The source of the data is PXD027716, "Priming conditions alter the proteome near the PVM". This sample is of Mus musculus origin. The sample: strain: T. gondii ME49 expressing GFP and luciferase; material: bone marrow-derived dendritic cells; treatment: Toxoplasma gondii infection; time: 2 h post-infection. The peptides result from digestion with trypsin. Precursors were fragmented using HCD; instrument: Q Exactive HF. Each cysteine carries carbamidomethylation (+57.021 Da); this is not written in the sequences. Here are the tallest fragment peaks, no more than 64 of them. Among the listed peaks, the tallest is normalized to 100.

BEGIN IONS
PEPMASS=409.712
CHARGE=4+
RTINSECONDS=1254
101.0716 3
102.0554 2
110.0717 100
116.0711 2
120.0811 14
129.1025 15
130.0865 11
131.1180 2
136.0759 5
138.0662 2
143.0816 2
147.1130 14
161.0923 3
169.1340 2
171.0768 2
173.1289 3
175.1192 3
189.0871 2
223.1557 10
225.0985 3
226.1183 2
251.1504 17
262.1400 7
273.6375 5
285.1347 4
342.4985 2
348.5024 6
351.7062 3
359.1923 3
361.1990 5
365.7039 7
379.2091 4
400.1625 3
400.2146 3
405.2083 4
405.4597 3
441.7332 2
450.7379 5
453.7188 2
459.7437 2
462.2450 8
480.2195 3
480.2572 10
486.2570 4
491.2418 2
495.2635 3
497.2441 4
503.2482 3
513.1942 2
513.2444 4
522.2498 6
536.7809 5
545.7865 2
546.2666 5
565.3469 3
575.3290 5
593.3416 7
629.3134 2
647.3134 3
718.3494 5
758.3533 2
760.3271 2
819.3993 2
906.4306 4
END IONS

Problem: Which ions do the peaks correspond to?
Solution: y1+ +K (147.1130); y2+ +D (262.1400); y4+ +HF (546.2666); y4++ (273.6375); y5+ +T (647.3134); y6+ +A (718.3494); y7+ +T (819.3993); y8+ +S (906.4306); y8++ (453.7188); y9++ +H (522.2498); y9+++ (348.5024); y11++ +TL (629.3134); b2+ +HL (251.1504); b3+ +Q (379.2091); b4+ +T (480.2572); b5+ +L (593.3416); b6++ +H (365.7039); b8++ +ST (459.7437); b9++ +A (495.2635); b10++ +T (545.7865); b13+++ +HFD (497.2441); y1-H2O+ (129.1025); y1-NH3+ (130.0865); y9-H2O++ (513.2444); b3-H2O+ (361.1990); b4-H2O+ (462.2450); b5-H2O+ (575.3290); b7-H2O++ (400.2146); b8-H2O++ (450.7379); b9-H2O++ (486.2570); b10-H2O++ (536.7809); a2+ (223.1557); a5+ (565.3469); p-H2O++++ (405.2083); p-NH3++++ (405.4597); ST-CO internal (161.0923); ST-H2O internal (171.0768); ST internal (189.0871); HS internal (225.0985); HF internal (285.1347); HFD internal (400.1625); imm(Q) (101.0716); imm(H) (110.0717); imm(F) (120.0811)

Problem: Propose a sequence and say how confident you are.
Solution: HLQTLHSTATHFDK
Match confidence: very high, 99%

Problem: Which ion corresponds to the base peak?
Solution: m/z 110.0717 represents imm(H), namely the immonium ion of histidine.

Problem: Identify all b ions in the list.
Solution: b2, b3, b4, b5, b6, b8, b9, b10 and b13.

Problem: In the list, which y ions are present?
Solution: y1, y2, y4, y5, y6, y7, y8, y9 and y11.

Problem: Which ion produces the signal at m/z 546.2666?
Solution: The peak at m/z 546.2666 is the ion y4+, which here means the last 4 residues (HFDK), charge 1+.